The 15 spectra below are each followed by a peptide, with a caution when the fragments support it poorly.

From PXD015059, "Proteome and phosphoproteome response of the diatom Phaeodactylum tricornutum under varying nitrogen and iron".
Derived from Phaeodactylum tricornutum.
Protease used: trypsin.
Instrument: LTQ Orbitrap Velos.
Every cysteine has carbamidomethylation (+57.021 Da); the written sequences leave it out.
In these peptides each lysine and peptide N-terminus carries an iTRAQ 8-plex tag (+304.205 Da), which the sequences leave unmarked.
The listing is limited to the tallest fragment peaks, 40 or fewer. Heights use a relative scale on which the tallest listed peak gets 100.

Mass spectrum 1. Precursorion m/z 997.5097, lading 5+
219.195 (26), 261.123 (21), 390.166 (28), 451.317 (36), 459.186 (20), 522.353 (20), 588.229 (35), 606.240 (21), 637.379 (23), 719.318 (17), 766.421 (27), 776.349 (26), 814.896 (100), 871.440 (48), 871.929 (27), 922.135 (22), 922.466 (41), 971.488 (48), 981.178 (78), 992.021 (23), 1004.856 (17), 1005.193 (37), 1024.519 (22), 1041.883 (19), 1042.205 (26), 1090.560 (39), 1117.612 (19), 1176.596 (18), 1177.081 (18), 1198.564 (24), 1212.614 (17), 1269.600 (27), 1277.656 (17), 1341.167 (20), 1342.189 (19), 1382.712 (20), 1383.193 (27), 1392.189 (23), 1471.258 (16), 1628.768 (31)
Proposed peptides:
- YAYIIEN[+0.9840]DGFTEKAEAEGATFAAAVLPYVASCNAEDAK (45%)
- YAYIIENDGFTEKAEAEGATFAAAVLPYVASCNAEDAK isolated at M+1 (45%)
Observed mass: 4982.512 Da
Peak labels under the best match:
  814.896 y12^2
  871.440 y13^2
  451.317 y1
  1628.768 y12
  1269.600 y9
  766.421 y4
  1383.193 b20-H2O^2
  1198.564 y8
  637.379 y3
  1392.189 b20^2
  522.353 y2

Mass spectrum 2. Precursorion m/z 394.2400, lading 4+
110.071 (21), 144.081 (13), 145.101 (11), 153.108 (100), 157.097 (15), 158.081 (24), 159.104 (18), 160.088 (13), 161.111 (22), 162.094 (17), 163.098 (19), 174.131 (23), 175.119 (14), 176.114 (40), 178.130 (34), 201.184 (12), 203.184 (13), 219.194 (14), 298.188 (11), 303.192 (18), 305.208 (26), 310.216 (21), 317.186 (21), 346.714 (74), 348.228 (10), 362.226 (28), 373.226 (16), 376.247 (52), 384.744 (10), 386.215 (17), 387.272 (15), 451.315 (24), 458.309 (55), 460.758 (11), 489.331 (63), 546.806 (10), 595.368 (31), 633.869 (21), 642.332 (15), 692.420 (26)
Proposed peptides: none found
Observed mass: 1572.931 Da

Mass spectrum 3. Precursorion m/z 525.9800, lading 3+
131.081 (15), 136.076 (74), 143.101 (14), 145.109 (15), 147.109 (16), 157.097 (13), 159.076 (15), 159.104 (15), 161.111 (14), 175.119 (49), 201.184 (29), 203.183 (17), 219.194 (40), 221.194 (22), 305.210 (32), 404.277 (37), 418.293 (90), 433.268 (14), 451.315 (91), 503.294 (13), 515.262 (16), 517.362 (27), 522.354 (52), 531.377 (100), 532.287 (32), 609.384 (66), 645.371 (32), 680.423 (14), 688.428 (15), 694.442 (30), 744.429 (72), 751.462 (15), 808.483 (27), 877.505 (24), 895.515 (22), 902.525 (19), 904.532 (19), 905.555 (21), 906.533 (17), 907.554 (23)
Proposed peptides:
- ILYGGSASAK isolated at M+1 (99%)
Formula: C57[13C]14H119N17[15N]2O20 | Observed mass: 1574.918 Da (M+1 peak)
Peak labels:
  531.377 b2
  451.315 y1
  418.293 b1
  136.076 Y immonium
  609.384 y3
  522.354 y2
  305.210 whole tag
  694.442 b3
  808.483 b5
  877.505 b6-H2O
  895.515 b6
  751.462 b4
  131.081 internal SA-CO
  159.076 internal SA
  680.423 y4

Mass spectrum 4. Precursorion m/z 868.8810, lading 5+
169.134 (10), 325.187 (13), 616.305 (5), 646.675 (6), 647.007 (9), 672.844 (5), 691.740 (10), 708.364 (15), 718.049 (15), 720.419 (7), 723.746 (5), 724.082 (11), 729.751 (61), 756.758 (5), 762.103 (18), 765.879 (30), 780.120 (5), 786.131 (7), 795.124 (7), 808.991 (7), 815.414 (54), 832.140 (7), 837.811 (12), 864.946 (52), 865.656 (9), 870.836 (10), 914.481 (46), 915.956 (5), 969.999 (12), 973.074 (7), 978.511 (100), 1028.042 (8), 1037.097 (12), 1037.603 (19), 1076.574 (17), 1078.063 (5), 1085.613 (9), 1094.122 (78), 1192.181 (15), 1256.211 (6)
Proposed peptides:
- IIQHTLEIIHLLTDQNPVQVVVDAIINSGPREDSTR isolated at M+2 (90%)
Formula: C183[13C]7H317N54[15N]O60 | Observed mass: 4339.369 Da (M+2 peak)
Peak labels:
  978.511 y18^2
  1094.122 b16^2
  729.751 b16^3
  815.414 y15^2
  864.946 y16^2
  914.481 y17^2
  765.879 y14^2
  1037.603 b15^2 isotope
  762.103 b17^3
  1076.574 y20^2
  718.049 y20^3
  1192.181 b18^2
  708.364 y13^2
  325.187 internal PVQ
  837.811 b19^3
  969.999 y18-NH3^2
  1037.097 b15^2
  870.836 b20^3
  691.740 b15^3
  1085.613 b16-NH3^2
  1028.042 y19^2
  973.074 b14^2
  795.124 b18^3
  1256.211 b19^2
  672.844 y12^2
  616.305 y11^2

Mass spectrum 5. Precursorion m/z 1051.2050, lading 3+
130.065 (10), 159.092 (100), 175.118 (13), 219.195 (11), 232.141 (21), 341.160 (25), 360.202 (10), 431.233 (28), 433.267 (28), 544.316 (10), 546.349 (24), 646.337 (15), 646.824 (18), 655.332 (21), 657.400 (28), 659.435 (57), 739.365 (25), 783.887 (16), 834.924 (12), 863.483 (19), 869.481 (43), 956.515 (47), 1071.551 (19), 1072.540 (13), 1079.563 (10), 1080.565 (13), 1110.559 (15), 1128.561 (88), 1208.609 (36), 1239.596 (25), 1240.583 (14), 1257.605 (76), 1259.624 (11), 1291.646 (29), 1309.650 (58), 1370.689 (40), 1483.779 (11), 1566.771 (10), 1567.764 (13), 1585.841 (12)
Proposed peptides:
- QLLGM[+15.9949]SEETWATLLEGDSPDLLAQGR isolated at M+1 (99%)
Formula: C129[13C]7H220N35[15N]O47S | Observed mass: 3150.593 Da (M+1 peak)
Peak labels:
  159.092 W immonium
  1128.561 y11
  1257.605 y12
  1309.650 b9
  659.435 b3
  956.515 y9
  869.481 y8
  1370.689 y13
  1208.609 b8
  1291.646 b9-H2O
  431.233 y4
  433.267 b1
  657.400 y6
  1239.596 y12-H2O
  546.349 b2
  232.141 y2
  863.483 b5
  1071.551 y10
  1110.559 y11-H2O
  1240.583 y12-NH3
  175.118 y1
  1567.764 b11 isotope
  1080.565 b7 isotope
  1483.779 y14
  544.316 y5
  1566.771 b11
  360.202 y3
  1079.563 b7

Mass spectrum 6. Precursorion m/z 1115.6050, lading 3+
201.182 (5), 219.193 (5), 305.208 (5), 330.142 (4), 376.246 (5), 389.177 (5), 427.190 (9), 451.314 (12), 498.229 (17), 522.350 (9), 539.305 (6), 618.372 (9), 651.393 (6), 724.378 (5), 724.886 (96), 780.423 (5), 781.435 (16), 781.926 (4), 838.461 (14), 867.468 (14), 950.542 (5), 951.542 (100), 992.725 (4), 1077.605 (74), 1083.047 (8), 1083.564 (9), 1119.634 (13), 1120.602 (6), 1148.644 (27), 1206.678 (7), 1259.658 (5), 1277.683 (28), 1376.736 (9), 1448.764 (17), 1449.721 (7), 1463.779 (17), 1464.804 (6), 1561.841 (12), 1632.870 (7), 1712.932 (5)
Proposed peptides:
- ALEYGLPASGNAIATFSVQ[+0.9840]APISEEAK isolated at M+1 (90%)
Formula: C136[13C]14H239N35[15N]2O48 | Observed mass: 3343.793 Da (M+1 peak)
Peak labels:
  951.542 b6
  1077.605 y7
  1277.683 y9
  1148.644 y8
  1463.779 y11
  1448.764 b12
  498.229 internal PASGNA
  781.435 b4
  867.468 y5
  838.461 b5
  1119.634 b8
  1561.841 b13
  451.314 y1
  427.190 internal PASGN
  1376.736 y10
  522.350 y2
  618.372 b3
  1206.678 b9
  1632.870 b14
  539.305 y7^2
  651.393 y3
  376.246 b1
  1259.658 y9-H2O
  780.423 y4
  305.208 whole tag

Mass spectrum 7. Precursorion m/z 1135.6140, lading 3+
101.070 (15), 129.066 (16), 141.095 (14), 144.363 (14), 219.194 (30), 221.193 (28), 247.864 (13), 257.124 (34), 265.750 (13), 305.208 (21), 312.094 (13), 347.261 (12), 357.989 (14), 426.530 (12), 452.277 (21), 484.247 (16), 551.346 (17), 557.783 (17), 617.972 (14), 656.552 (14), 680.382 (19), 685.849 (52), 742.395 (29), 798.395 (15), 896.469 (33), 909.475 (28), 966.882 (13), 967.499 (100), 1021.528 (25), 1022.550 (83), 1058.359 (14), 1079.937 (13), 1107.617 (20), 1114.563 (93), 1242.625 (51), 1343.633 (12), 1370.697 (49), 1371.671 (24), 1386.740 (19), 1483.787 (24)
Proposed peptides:
- FVETDAFQQLLENEEQLKTLLESA isolated at M+1 (70%)
- FVETDAFQQLLEN[+0.9840]EEQLKTLLESA (15%)
Observed mass: 3403.820 Da (M+1 peak)
Peak labels under the best match:
  967.499 b6
  1114.563 b7
  1242.625 b8
  1370.697 b9
  896.469 b5
  1483.787 b10
  452.277 b1
  680.382 b3
  551.346 b2
  101.070 Q immonium

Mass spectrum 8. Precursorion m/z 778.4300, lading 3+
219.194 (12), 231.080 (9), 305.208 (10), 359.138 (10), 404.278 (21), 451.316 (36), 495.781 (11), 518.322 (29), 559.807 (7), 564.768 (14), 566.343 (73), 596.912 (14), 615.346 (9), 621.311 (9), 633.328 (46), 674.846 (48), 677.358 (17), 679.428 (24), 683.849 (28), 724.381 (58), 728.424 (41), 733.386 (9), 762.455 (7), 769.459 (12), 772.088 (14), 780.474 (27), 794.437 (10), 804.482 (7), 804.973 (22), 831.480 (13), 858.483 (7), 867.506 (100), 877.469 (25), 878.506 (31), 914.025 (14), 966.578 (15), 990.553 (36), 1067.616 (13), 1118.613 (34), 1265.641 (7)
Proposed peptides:
- VNPFDIQM[+15.9949]TVSTIDK isolated at M+1 (99%)
Formula: C89[13C]14H170N24[15N]2O32S | Observed mass: 2332.268 Da (M+1 peak)
Peak labels:
  867.506 y5
  566.343 y2
  990.553 b6
  451.316 y1
  1118.613 b7
  518.322 b2
  780.474 y4
  877.469 b5
  679.428 y3
  404.278 b1
  966.578 y6
  772.088 parent-H2O^3
  1067.616 y7
  1265.641 b8

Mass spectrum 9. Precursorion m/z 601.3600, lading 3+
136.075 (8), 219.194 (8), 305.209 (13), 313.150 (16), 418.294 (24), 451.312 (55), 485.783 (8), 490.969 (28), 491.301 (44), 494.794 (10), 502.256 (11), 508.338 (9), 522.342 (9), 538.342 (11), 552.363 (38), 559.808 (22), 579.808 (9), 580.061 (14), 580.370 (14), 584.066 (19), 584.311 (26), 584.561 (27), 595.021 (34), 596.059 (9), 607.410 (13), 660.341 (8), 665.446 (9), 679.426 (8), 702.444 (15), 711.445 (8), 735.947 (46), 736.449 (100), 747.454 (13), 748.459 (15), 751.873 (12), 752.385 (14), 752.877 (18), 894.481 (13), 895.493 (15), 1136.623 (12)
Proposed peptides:
- LAVNFGTEITK isolated at M+1 (99%)
Formula: C68[13C]14H137N19[15N]2O23 | Observed mass: 1801.058 Da (M+1 peak)
Peak labels:
  451.312 y1
  552.363 y2
  595.021 parent-H2O^3
  418.294 b1
  702.444 b4
  305.209 whole tag
  1136.623 b8
  665.446 y3

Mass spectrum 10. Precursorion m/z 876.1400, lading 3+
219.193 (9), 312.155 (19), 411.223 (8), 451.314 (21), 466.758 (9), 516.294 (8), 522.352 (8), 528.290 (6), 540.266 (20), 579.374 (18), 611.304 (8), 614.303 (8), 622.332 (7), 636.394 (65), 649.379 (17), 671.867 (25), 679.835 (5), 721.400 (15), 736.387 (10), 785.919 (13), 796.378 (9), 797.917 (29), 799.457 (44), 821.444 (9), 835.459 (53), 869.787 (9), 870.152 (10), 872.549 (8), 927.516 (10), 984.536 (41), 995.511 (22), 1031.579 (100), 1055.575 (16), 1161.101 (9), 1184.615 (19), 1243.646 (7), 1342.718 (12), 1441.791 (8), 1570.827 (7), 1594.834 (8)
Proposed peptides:
- SGSIWPVPDVVEAGQYGGAK isolated at M+1 (99%)
Formula: C105[13C]14H185N29[15N]2O35 | Observed mass: 2625.398 Da (M+1 peak)
Peak labels:
  1031.579 b7
  636.394 y4
  835.459 b5
  799.457 y5
  984.536 y7
  797.917 y13^2
  451.314 y1
  540.266 internal PDVVE
  1184.615 y9
  312.155 internal VPD
  579.374 y3
  649.379 b4
  1055.575 y8
  1342.718 b10
  927.516 y6
  1594.834 y13
  1441.791 b11
  522.352 y2
  411.223 internal VPDV
  611.304 internal PDVVEA
  1243.646 b9
  1570.827 b12
  528.290 y8^2

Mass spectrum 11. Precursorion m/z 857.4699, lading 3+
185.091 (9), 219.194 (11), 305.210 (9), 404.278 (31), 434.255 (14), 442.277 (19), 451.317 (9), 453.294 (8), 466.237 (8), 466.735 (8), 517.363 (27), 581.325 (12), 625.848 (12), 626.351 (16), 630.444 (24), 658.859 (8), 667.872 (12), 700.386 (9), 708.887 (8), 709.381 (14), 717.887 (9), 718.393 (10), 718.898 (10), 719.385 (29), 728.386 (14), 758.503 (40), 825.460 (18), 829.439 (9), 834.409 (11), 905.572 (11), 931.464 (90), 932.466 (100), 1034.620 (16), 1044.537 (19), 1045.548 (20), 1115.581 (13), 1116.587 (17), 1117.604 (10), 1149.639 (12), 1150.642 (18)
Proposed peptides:
- VIIQFEDTTTALPDNYPIGR isolated at M+3 (99%)
Formula: C109[13C]7H183N28[15N]O36 | Observed mass: 2569.388 Da (M+3 peak)
Peak labels:
  932.466 y8 isotope
  931.464 y8
  758.503 b4
  404.278 b1
  719.385 y6
  517.363 b2
  630.444 b3
  1045.548 y9 isotope
  442.277 y4
  1044.537 y9
  1150.642 b7 isotope
  1116.587 y10 isotope
  1034.620 b6
  1115.581 y10
  1149.639 b7
  905.572 b5
  834.409 y7
  305.210 whole tag
  466.735 y8^2 isotope
  466.237 y8^2

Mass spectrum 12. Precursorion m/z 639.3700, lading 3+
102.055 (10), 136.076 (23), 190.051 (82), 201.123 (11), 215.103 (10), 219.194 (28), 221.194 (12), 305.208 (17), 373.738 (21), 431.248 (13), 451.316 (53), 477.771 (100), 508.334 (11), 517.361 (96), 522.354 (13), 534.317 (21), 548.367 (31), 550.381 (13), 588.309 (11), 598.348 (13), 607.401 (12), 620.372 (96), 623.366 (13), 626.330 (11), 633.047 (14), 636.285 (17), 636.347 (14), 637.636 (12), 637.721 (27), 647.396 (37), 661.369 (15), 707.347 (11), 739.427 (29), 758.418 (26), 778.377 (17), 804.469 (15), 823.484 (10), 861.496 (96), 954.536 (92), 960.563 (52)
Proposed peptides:
- TGAIVDVPVGNELLGR isolated at M+2 (85%)
Formula: C77[13C]7H144N23[15N]O26 | Observed mass: 1915.088 Da (M+2 peak)
Peak labels:
  477.771 y9^2
  861.496 b6
  954.536 y9
  960.563 b7
  647.396 b4
  758.418 y7
  534.317 b3
  102.055 E immonium

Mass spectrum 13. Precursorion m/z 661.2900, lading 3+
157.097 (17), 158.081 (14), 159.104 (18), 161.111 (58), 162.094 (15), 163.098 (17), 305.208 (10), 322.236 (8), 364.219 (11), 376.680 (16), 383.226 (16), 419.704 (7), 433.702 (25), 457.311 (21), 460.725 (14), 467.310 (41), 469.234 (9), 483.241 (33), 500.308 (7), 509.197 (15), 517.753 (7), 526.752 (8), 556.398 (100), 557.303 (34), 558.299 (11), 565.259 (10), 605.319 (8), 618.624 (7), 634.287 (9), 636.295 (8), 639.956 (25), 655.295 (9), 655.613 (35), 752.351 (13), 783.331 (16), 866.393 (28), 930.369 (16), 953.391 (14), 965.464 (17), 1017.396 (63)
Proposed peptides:
- DQGM[+15.9949]NVSMM[+31.9898]ADSTSR (65%)
- DQGM[+15.9949]NVSM[+31.9898]MADSTSR (25%)
Observed mass: 1980.848 Da
Peak labels under the best match:
  1017.396 y9
  655.613 parent-NH3^3
  866.393 b5
  639.956 parent-CH4SO^3
  965.464 b6
  930.369 y8
  509.197 y9^2
  752.351 b4
  565.259 y5
  655.295 parent-H2O^3
  636.295 y6
  605.319 b3

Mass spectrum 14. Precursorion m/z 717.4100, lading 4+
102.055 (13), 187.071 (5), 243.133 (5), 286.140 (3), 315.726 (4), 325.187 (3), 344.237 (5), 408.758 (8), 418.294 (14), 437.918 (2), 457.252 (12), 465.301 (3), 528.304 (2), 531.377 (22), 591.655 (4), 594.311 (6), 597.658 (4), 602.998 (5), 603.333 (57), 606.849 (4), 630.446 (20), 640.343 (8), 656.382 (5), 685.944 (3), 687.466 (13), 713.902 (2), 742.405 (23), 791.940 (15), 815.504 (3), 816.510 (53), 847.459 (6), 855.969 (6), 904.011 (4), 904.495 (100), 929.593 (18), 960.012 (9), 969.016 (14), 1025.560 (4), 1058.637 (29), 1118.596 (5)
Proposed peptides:
- LLVGEIEPQVGDVWKHPNAR isolated at M+1 (99%)
Formula: C116[13C]14H209N35[15N]2O35 | Observed mass: 2865.611 Da (M+1 peak)
Peak labels:
  904.495 y13^2
  603.333 y13^3
  816.510 b5
  1058.637 b7
  742.405 y10^2
  531.377 b2
  630.446 b3
  929.593 b6
  791.940 y11^2
  969.016 y14^2
  418.294 b1
  687.466 b4
  102.055 E immonium
  457.252 y4
  960.012 y14-H2O^2
  855.969 y12^2
  594.311 y5
  847.459 y12-NH3^2
  656.382 y8^2
  187.071 internal GE
  1118.596 y17^2
  243.133 internal EI
  606.849 y7^2
  1025.560 y15^2
  286.140 internal VGE
  325.187 internal PQV
  713.902 y9^2
  437.918 y8^3
  528.304 y11^3

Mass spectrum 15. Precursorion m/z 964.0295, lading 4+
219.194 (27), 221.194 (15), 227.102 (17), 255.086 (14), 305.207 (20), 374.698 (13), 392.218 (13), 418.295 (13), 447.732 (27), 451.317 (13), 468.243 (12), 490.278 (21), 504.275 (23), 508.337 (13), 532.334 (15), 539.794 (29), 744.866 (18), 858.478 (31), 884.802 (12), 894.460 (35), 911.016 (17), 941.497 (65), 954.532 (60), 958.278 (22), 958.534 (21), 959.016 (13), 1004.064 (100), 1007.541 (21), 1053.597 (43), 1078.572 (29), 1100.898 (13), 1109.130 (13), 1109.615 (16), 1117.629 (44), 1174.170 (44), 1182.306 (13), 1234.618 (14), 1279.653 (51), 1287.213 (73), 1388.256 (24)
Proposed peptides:
- NISM[+15.9949]QIASNPEIQVVSLDDISDLTKIEVR isolated at M+1 (85%)
Formula: C152[13C]14H283N43[15N]2O56S | Observed mass: 3852.089 Da (M+1 peak)
Peak labels:
  1004.064 y15^2
  1287.213 y20^2
  954.532 y14^2
  1279.653 b9
  1117.629 y17^2
  1174.170 y18^2
  1053.597 y16^2
  894.460 b5
  858.478 y20^3
  1078.572 b7
  1007.541 b6
  227.102 internal PE
  911.016 y13^2
  532.334 b2
  1109.130 y17-NH3^2
  468.243 internal PEIQ